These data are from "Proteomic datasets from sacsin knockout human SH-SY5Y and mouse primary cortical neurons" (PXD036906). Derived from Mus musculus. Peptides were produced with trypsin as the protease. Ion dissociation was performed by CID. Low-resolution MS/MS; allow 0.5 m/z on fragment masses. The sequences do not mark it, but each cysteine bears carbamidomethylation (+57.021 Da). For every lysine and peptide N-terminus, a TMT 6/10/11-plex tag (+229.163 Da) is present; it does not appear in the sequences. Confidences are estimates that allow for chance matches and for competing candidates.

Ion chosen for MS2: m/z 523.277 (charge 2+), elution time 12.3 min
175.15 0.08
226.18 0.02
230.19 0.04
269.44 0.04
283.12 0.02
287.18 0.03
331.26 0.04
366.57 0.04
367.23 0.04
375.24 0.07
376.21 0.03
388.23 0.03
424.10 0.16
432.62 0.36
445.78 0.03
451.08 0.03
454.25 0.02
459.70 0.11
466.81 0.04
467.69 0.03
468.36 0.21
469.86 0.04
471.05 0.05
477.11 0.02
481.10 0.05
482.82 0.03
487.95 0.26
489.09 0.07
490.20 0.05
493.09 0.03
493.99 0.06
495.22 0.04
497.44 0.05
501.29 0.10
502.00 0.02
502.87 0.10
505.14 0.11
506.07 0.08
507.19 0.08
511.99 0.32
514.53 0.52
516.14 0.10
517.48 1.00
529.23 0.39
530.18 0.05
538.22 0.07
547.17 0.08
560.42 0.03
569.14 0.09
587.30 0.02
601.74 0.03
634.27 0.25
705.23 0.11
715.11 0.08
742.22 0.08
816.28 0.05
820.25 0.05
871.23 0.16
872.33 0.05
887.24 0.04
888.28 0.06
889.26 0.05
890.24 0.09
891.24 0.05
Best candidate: TGEPQER (confident)
Modifications: only the fixed ones
Elemental formula: C40[13C]4H73N12[15N]O16
Monoisotopic mass: 1044.5403 Da
Explained intensity: 37%
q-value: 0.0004
Protein match: Protein ELFN1 (Elfn1, Q8C8T7)
Protein positions: 530-536
Protein's organism: Mus musculus
Precursor neutral mass: 1044.539 Da
Labelled peaks:
- y1, 175.15
- y2-NH3, 287.18
- b1, 331.26
- b2, 388.23
- p-H2O++, 514.53
- b3, 517.48
- y4, 529.23
- y4 isotope, 530.18
- b5, 742.22
- b6, 871.23
- b6 isotope, 872.33